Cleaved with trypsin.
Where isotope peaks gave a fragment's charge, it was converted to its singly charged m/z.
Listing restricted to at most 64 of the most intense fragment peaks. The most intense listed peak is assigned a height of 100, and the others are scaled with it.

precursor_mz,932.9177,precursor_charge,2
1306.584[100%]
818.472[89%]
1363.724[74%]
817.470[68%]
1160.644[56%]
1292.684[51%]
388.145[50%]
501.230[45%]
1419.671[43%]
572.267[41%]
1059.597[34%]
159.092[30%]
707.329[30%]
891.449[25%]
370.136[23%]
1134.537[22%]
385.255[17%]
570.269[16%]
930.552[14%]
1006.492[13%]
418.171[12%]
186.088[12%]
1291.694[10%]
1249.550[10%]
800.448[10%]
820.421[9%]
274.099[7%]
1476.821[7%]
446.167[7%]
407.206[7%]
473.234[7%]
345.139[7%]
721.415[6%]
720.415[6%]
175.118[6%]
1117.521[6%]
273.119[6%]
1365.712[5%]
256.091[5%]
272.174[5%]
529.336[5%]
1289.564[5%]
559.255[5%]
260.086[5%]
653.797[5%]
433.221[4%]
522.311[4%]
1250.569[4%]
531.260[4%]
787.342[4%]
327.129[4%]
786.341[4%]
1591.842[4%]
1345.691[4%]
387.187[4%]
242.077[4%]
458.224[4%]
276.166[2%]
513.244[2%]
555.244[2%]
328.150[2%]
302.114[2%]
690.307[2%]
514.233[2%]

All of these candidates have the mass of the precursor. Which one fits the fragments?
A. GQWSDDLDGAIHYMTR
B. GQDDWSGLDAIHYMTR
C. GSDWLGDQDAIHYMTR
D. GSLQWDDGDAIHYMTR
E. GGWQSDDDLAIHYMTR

C

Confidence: 0.99
Annotation:
imm. W	159.092
y1	175.118
b3-H2O	242.077
b3	260.086
y2	276.166
y3	407.206
a4	418.171
b4	446.167
b5	559.255
y4	570.269
y11^2+	653.797
y5-NH3	690.307
y5	707.329
b14-H2O^2+	786.341
y6	820.421
y7	891.449
y9-NH3	1117.521
y9	1134.537
y10	1249.550
y11-NH3	1289.564
y11	1306.584
y12	1419.671